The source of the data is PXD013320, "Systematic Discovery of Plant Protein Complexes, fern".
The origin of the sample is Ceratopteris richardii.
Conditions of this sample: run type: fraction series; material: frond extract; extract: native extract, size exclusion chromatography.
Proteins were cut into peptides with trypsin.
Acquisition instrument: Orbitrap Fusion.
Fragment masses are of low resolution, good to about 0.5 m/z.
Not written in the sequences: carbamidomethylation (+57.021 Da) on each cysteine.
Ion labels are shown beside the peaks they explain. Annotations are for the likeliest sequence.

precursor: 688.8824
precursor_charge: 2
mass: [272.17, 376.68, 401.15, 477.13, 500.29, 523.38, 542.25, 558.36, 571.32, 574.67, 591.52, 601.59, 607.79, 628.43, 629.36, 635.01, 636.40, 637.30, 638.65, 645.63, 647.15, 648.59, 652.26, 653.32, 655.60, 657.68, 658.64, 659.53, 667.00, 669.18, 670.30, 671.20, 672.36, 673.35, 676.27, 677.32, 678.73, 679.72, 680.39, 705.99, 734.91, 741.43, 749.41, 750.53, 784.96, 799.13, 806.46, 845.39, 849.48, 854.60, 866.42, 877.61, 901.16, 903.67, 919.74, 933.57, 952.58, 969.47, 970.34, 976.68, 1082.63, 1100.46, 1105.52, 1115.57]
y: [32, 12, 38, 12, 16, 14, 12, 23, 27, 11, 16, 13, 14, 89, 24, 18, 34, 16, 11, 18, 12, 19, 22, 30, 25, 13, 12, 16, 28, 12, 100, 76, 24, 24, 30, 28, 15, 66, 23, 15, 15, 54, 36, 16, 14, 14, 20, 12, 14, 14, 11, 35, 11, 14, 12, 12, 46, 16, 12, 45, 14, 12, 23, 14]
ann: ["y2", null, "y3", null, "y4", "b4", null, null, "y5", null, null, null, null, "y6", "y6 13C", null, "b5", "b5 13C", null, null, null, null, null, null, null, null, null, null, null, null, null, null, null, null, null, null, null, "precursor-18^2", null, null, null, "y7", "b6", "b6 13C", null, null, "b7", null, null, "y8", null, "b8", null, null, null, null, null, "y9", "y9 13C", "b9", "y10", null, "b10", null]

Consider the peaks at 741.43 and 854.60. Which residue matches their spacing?
The distance between the peaks is 113.17, which fits the residue mass of leucine or isoleucine (L/I), 113.08.

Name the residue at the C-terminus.
R, arginine.

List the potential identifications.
{"FFLDLLGAVEPR": "secure, 99%"}